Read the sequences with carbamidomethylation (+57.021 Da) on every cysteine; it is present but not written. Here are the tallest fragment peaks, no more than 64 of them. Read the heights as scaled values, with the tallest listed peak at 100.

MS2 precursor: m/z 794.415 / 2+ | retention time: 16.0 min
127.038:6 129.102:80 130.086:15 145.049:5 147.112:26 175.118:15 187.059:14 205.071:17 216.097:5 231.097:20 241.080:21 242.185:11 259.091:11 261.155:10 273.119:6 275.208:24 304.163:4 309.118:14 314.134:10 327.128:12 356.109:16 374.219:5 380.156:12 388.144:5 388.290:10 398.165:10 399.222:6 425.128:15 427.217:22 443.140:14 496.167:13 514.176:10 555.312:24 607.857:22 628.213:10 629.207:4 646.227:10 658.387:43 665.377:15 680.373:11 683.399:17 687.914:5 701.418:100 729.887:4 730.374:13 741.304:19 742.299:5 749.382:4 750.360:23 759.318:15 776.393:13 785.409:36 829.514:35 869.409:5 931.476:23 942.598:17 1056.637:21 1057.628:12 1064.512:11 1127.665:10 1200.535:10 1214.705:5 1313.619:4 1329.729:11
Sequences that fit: {"EEDSANLKPSELKK": "99%"}
Modified residues: none
Monoisotopic mass: 1586.8152 Da
Share of listed intensity explained: 69%
Bonds covered: 11 of 13
Protein match: CD2-associated protein (CD2AP, Q9Y5K6)
Location: 524-537
Protein's organism: Homo sapiens
Measured neutral mass: 1586.815 Da
Order not shown by the fragments: P9-E11
Labelled peaks: y1-H2O = 129.102, y1-NH3 = 130.086, y1 = 147.112, a2 = 231.097, b2-H2O = 241.080, LK internal = 242.185, b2 = 259.091, SAN internal = 273.119, y2 = 275.208, PSE internal = 314.134, b3-H2O = 356.109, DSAN internal = 388.144, y3 = 388.290, PSEL internal = 427.217, b4-H2O = 443.140, b5-H2O = 514.176, PSELK internal = 555.312, y11²⁺ = 607.857, b6-H2O = 628.213, b6-NH3 = 629.207, b6 = 646.227, y12²⁺ = 665.377, y6-H2O = 683.399, y6 = 701.418, y13²⁺ = 729.887, b7-H2O = 741.304, b7-NH3 = 742.299, b7 = 759.318, prec-H2O²⁺ = 785.409, y7 = 829.514, b8-H2O = 869.409, y8 = 942.598, y9 = 1056.637, y10 = 1127.665, b11 = 1200.535, y11 = 1214.705, b12 = 1313.619, y12 = 1329.729

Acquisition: Taxon: Homo sapiens. Recorded for this sample: strain: Flp-In 293 T-REx; material: cells; genotype: BirA*-GR3KR SUMOylation-deficient glucocorticoid receptor (K277,293,703R), tetracycline-inducible; treatment: vehicle (ethanol); time: 6 h; extract: Strep-Tactin biotin pull-down. enzyme=trypsin. Acquisition: HCD on LTQ Orbitrap Elite.